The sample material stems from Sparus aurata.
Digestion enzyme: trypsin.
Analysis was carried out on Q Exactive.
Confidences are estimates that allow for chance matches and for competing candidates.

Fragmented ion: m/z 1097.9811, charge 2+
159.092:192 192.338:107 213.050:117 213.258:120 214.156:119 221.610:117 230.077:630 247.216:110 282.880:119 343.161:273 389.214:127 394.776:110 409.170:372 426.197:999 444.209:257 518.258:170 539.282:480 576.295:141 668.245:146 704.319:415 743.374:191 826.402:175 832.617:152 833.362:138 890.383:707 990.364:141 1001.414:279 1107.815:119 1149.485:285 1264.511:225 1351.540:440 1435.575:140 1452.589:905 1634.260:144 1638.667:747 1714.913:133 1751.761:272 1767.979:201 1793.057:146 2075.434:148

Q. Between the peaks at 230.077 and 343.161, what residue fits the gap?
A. Spacing 113.084 -> leucine or isoleucine (L/I), residue mass 113.084.

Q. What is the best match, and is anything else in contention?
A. DNLTLWTSDMQGEGEEQNK
Est. probability: 99%
Lower-ranked matches: none

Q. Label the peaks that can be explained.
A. y(3) (389.214), y(4) (518.258), y(6) (704.319), y(7) (833.362), y(8) (890.383), y(10) (1149.485), y(11) (1264.511), y(12) (1351.540), y(13) (1452.589), y(14) (1638.667), y(15) (1751.761), b(2) (230.077), b(3) (343.161), b(4) (444.209), b(6) (743.374), y(9)-NH3 (1001.414), y(13)-NH3 (1435.575), b(2)-NH3 (213.050), b(4)-H2O (426.197), b(5)-H2O (539.282), b(7)-H2O (826.402), immonium W (159.092)

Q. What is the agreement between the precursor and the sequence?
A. Theoretical m/z = 1097.9815, thus error = -0.4 ppm.

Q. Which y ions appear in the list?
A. y3, y4, y6, y7, y8, y10, y11, y12, y13, y14 and y15.

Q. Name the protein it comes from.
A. 14-3-3 protein epsilon (YWHAE, A0A671U3Q7), residues 226 to 244.